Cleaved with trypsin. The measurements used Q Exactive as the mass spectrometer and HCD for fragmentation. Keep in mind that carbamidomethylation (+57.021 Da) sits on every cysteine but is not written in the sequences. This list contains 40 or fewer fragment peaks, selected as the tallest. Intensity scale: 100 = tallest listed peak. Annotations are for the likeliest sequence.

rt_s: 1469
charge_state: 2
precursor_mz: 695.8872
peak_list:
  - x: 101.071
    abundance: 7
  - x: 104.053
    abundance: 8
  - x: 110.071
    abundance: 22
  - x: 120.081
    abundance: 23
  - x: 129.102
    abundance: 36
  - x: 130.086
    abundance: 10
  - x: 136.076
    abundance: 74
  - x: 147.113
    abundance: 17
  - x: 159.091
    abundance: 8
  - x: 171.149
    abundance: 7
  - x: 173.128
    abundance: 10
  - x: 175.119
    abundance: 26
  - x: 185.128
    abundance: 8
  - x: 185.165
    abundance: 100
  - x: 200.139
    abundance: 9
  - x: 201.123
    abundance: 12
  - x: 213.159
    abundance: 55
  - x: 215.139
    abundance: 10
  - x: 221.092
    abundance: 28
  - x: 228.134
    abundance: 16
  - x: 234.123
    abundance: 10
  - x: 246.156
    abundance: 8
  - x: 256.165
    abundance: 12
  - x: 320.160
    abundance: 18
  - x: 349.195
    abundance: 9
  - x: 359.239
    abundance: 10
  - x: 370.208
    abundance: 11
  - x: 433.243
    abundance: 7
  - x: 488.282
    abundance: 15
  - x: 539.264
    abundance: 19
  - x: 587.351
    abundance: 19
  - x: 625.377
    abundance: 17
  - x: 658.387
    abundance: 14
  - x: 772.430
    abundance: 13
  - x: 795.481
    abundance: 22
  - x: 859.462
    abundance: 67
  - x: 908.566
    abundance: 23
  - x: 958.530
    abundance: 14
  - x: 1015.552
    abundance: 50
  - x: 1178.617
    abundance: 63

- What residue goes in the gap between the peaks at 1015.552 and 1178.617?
  Gap: 163.065 | Match: tyrosine (Y) | Residue mass: 163.063

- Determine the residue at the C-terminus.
  Arginine, written R.

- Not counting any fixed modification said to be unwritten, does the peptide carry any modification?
  No modification to report.

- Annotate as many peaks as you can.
  * 175.119 = y1
* 246.156 = y2
* 359.239 = y3
* 488.282 = y4
* 587.351 = y5
* 658.387 = y6
* 772.430 = y7
* 859.462 = y8
* 958.530 = y9
* 1015.552 = y10
* 1178.617 = y11
* 213.159 = b2
* 433.243 = b4
* 185.165 = a2
* 185.128 = internal IA
* 221.092 = internal YG
* 320.160 = internal VYG
* 136.076 = Y immonium

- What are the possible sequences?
    IVYGVSNAVEIAR - 0.99

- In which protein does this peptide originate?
  Hydrogenase formation protein HypD (DNK57_05775, A0A842YNX3, Methanothermobacter thermautotrophicus), residues 104 to 116.

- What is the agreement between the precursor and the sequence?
  From the calculated m/z, 695.8881, an error of -1.3 ppm follows.

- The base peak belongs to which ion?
  What appears at m/z 185.165 is a2, namely the first 2 residues (IV), charge 1+, minus CO.